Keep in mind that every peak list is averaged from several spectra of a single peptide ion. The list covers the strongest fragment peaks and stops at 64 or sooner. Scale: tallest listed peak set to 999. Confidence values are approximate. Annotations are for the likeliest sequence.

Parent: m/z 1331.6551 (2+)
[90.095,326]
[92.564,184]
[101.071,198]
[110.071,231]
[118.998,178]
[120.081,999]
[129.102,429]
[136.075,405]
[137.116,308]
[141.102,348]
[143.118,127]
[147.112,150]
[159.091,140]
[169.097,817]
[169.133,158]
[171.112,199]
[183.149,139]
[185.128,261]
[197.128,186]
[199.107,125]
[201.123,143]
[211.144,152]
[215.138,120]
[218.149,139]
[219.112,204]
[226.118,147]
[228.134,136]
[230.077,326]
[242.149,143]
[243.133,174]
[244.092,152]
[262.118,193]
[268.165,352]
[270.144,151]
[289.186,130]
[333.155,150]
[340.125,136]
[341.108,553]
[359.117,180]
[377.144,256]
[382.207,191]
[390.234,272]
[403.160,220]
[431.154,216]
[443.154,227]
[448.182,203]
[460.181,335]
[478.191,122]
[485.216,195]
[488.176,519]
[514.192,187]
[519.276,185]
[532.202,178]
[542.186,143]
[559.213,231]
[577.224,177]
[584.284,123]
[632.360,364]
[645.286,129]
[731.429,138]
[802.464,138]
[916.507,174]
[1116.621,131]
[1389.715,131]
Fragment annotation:
mz,ion
147.112,y1
218.149,y2
289.186,y3
390.234,y4
519.276,y5
632.360,y6
731.429,y7
802.464,y8
916.507,y9
1116.621,y11
1389.715,y14
244.092,b2
359.117,b3
577.224,b5
129.102,y1-18
201.123,y2-17
341.108,b3-18
488.176,b4-18
559.213,b5-18
268.165,internal-PAV
377.144,internal-NN[Deamidated]F
382.207,internal-PAVN
448.182,internal-NN[Deamidated]FA
485.216,internal-PAVNC
584.284,internal-PAVNCV
120.081,imm(F)
Plausible peptides:
- ENN[Deamidated]FALPAVNCVGTDSINAVLETAAK (more likely than not, 70%)
- EN[Deamidated]NFALPAVNCVGTDSINAVLETAAK (less likely, 30%)
These differ only in where the modification sits.
Protein match: Fructose-bisphosphate aldolase class 2 (fbaA, P0AB71)
Position in protein: 27-52
Organism: Escherichia coli

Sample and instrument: Sample from Escherichia coli. Dissociation method: HCD.